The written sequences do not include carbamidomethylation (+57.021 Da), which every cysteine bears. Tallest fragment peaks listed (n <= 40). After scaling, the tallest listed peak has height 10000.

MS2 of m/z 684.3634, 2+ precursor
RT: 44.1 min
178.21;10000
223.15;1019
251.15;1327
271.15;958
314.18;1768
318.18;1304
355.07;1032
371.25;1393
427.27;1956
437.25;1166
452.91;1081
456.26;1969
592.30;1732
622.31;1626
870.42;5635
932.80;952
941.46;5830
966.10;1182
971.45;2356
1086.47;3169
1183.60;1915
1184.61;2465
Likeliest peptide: AIK[+114.0429]AWNNPSPR
Est. probability: 90%
Competing matches: n/a
PTMs: a diglycine remnant of ubiquitin on K3; Calculated monoisotopic mass: 1366.7106 Da; Precursor mass error: +1.2 ppm; Bonds covered: 4 of 10; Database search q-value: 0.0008; Protein match: Ribosomal biogenesis protein LAS1L (LAS1L, Q9Y4W2); Species: Homo sapiens; Precursor neutral mass: 1366.712 Da; Residues whose order the peaks leave open: A1-I2, W5-N7, P8-R11
Peak identities: 456.26 y4+, 870.42 y7+, 941.46 y8+, 1183.60 y9+, 592.30 y9++, 427.27 b3+, 1184.61 y9+ isotope

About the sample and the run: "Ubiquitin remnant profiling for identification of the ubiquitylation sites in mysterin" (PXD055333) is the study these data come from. Organism(s): Homo sapiens. The digestion used trypsin. Peptides were fragmented with HCD and the spectra were recorded on Orbitrap Fusion Lumos.